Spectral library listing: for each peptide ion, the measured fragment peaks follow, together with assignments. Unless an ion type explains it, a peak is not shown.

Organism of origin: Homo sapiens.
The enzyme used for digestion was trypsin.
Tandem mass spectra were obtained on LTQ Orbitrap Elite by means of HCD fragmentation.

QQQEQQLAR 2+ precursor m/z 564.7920
- 101.072 (20) = a1
- 175.119 (33) = y1
- 239.114 (22) = b2-H2O
- 240.098 (38) = b2-NH3
- 246.156 (33) = y2
- 257.125 (17) = b2
- 258.107 (9) = int(QE)
- 359.240 (22) = y3
- 368.157 (21) = b3-NH3
- 427.730 (8) = y7-H2O(2+)
- 487.300 (24) = y4
- 497.200 (10) = b4-NH3
- 555.787 (100) = parent-H2O(2+)
- 598.331 (9) = y5-NH3
- 615.358 (31) = y5
- 744.400 (33) = y6
- 855.432 (11) = y7-NH3
- 872.460 (47) = y7
Assignment confidence: 0.99

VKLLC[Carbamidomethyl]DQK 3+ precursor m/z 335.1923
- 129.102 (100) = y1-H2O
- 130.087 (15) = y1-NH3
- 133.044 (8) = imm(C(cam))
- 147.113 (21) = y1
- 228.173 (4) = b2
- 257.161 (11) = y2-H2O
- 258.145 (24) = y2-NH3
- 275.171 (12) = y2
- 390.199 (6) = y3
- 452.750 (8) = y7(2+)
- 550.228 (12) = y4
- 663.312 (10) = y5
- 776.394 (10) = y6
Assignment confidence: 0.99

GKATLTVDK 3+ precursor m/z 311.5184
- 129.102 (74) = y1-H2O
- 130.086 (27) = y1-NH3
- 145.097 (7) = int(AT-CO)
- 147.113 (49) = y1
- 169.097 (7) = b2-NH3
- 173.093 (7) = int(AT)
- 173.129 (32) = int(TV-CO)
- 186.124 (17) = b2
- 201.123 (9) = int(TV)
- 231.630 (6) = y4(2+)
- 239.150 (15) = b3-H2O
- 244.130 (12) = y2-H2O
- 245.112 (8) = y2-NH3
- 262.140 (100) = y2
- 305.515 (10) = parent-H2O(3+)
- 329.691 (6) = y6-H2O(2+)
- 330.213 (5) = a4
- 340.198 (18) = b4-H2O
- 358.209 (30) = b4
- 361.208 (44) = y3
- 453.280 (7) = b5-H2O
- 462.256 (39) = y4
- 471.292 (11) = b5
- 557.331 (10) = y5-H2O
- 658.380 (6) = y6-H2O
Assignment confidence: 0.99

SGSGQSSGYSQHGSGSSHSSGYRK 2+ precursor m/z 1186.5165
- 523.302 (8) = y4
- 610.338 (12) = y5
- 697.363 (23) = y6
- 834.426 (9) = y7
- 891.407 (9) = y17(2+)
- 921.459 (11) = y8
- 934.928 (12) = y18(2+)
- 978.437 (12) = y19(2+)
- 978.938 (18) = y19(2+) isotope
- 1065.513 (10) = y10
- 1113.469 (20) = b23(2+)
- 1152.546 (14) = y11
- 1163.480 (25) = b12
- 1177.523 (64) = parent-H2O(2+)
- 1178.010 (100) = parent-NH3(2+)
- 1209.559 (42) = y12
- 1561.718 (17) = y15
Assignment confidence: 0.99